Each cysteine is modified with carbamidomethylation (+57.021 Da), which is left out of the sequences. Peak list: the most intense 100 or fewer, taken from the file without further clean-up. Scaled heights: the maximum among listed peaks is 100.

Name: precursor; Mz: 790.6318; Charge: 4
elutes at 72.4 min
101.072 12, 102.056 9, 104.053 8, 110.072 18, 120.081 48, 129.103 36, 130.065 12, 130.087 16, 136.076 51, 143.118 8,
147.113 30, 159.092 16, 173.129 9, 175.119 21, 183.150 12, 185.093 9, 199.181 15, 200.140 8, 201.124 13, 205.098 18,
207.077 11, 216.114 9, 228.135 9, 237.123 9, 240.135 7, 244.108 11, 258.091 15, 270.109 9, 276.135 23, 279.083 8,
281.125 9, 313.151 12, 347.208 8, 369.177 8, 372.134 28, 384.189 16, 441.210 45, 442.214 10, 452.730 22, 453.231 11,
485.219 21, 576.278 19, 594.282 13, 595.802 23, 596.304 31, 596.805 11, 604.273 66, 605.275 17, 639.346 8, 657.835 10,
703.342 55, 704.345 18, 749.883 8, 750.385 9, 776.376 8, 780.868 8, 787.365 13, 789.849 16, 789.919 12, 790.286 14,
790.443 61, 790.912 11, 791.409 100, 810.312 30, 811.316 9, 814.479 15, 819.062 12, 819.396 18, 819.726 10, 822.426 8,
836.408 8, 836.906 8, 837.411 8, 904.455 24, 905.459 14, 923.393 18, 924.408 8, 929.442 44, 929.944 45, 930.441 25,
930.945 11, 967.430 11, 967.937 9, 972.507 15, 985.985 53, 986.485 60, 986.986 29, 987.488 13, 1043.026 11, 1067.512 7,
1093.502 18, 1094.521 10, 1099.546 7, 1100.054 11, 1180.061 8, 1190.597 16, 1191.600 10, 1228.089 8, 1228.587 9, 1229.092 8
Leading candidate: [Acetyl]-SGQAGYVPCNILGEARPEDAGAPFEQAGQK (confidence 0.60)
Fragment matches: 101.072 imm. Q; 102.056 a1; 120.081 imm. F; 129.103 y1-H2O; 130.087 y1-NH3; 136.076 imm. Y; 147.113 y1; 372.134 internal PCN; 452.730 y8^2+; 453.231 y8^2+ isotope; 485.219 internal PCNI; 819.062 y23^3+; 819.396 y23^3+ isotope; 819.726 y23^3+ 2nd isotope; 836.408 y16^2+; 836.906 y16^2+ isotope; 837.411 y16^2+ 2nd isotope; 904.455 y8; 905.459 y8 isotope; 929.442 y18^2+; 929.944 y18^2+ isotope; 930.441 y18^2+ 2nd isotope; 930.945 y18^2+ 3rd isotope; 985.985 y19^2+; 986.485 y19^2+ isotope; 986.986 y19^2+ 2nd isotope; 987.488 y19^2+ 3rd isotope; 1099.546 y21^2+; 1100.054 y21^2+ isotope; 1228.089 y23^2+; 1228.587 y23^2+ isotope; 1229.092 y23^2+ 2nd isotope

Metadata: The sample analysed here came from Homo sapiens. Experimental condition: material: bladder tissue; method: LC-MS/MS, Q Exactive HF. The protease here was trypsin. For these spectra the fragmentation method was HCD.